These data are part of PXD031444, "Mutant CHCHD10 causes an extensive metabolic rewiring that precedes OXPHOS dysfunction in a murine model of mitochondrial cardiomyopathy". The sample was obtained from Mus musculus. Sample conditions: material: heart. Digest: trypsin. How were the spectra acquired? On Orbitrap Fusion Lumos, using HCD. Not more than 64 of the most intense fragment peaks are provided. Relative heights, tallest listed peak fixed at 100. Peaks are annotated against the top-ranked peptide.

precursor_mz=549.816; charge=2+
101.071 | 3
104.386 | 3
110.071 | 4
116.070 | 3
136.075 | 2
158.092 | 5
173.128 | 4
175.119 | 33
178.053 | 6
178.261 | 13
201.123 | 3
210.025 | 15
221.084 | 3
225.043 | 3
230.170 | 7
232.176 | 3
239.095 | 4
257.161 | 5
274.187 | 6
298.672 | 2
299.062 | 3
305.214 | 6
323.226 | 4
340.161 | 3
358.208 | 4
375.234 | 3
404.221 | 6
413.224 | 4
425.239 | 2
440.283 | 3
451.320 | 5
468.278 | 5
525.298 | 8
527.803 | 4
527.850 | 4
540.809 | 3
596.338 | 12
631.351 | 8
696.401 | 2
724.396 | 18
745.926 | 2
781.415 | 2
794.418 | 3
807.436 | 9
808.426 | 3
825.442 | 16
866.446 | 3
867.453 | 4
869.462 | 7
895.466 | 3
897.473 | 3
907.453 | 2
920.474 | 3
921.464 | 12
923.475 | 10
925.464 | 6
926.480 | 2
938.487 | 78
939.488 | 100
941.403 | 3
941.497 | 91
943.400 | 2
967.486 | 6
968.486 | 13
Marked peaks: {"y1": 175.119, "b4": 724.396, "b5": 825.442, "b3": 596.338, "b5-H2O": 807.436, "b2": 525.298, "y6": 631.351, "whole tag": 305.214, "y2": 274.187, "y2-NH3": 257.161, "y1-NH3": 158.092, "b1": 468.278, "y3-NH3": 358.208, "y3": 375.234, "a1": 440.283, "b5-NH3": 808.426, "Q immonium": 101.071, "parent-H2O^2": 540.809, "a4": 696.401, "Y immonium": 136.075}
Possible sequences: {"(tmtpro)-YGAQTVR": "99%"}
Modifications: a TMTpro tag on the N-terminus
Formula: C42[13C]7H80N12[15N]2O14
Calculated mass: 1097.6154 Da
Bond coverage: 6 of 6
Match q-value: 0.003
Organism: Mus musculus
Observed mass: 1097.617 Da